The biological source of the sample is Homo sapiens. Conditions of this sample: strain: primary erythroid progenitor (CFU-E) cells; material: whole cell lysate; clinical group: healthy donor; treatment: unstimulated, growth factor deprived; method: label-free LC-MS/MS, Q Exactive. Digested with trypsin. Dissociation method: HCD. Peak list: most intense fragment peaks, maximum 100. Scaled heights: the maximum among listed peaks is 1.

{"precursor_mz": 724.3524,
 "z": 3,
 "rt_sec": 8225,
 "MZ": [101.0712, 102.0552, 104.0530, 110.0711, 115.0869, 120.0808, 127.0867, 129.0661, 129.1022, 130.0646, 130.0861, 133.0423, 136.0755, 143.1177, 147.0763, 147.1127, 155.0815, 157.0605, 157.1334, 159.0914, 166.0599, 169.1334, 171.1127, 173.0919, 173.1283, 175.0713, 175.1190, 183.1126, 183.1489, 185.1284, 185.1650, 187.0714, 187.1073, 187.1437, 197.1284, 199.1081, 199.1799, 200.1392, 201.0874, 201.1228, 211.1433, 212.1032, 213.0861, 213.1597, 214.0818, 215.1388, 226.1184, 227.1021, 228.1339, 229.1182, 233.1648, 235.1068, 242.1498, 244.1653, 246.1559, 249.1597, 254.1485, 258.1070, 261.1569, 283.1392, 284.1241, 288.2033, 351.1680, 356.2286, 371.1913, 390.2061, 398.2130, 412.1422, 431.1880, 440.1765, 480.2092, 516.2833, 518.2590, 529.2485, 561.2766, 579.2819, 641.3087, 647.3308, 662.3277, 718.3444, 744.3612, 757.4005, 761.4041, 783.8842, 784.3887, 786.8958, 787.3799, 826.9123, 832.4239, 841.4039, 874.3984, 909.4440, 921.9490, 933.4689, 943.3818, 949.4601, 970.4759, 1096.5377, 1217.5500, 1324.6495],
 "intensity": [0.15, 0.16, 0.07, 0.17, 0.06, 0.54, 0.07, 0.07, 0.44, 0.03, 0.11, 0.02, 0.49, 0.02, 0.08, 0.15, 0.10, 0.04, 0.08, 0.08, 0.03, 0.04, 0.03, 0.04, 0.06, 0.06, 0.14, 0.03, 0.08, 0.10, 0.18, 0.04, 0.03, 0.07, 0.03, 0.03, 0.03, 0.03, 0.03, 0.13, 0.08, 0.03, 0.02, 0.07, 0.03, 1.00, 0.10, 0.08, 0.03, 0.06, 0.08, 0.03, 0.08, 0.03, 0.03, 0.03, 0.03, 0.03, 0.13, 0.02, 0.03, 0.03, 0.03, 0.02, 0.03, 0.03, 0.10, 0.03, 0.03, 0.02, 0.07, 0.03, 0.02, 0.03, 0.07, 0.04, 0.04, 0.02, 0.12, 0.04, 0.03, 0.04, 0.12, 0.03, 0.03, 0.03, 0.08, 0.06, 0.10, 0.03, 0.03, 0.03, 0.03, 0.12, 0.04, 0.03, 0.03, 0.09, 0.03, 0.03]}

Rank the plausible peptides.
SSGPEFLQ[Deamidated]EVYTAVTYHNK 95%

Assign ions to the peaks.
imm(E) (102.0552); imm(H) (110.0711); imm(F) (120.0808); y1-H2O (129.1022); y1-NH3 (130.0861); imm(Y) (136.0755); a2 (147.0763); y1 (147.1127); b2-H2O (157.0605); b2 (175.0713); b3-H2O (214.0818); y2 (261.1569); internal-GPE (284.1241); y3 (398.2130); b5-H2O (440.1765); y4 (561.2766); y5 (662.3277); b7 (718.3444); y6-NH3 (744.3612); y6 (761.4041); y13++ (783.8842); y13++ 13C (784.3887); y7 (832.4239); y15++ (921.9490); y8 (933.4689); y16++ (970.4759); y9 (1096.5377); y11 (1324.6495)

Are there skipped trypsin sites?
None were missed.

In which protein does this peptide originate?
Dedicator of cytokinesis protein 8 (DOCK8, Q8NF50), residues 605 to 623.

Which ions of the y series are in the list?
y1, y2, y3, y4, y5, y6, y7, y8, y9, y11, y13, y15 and y16.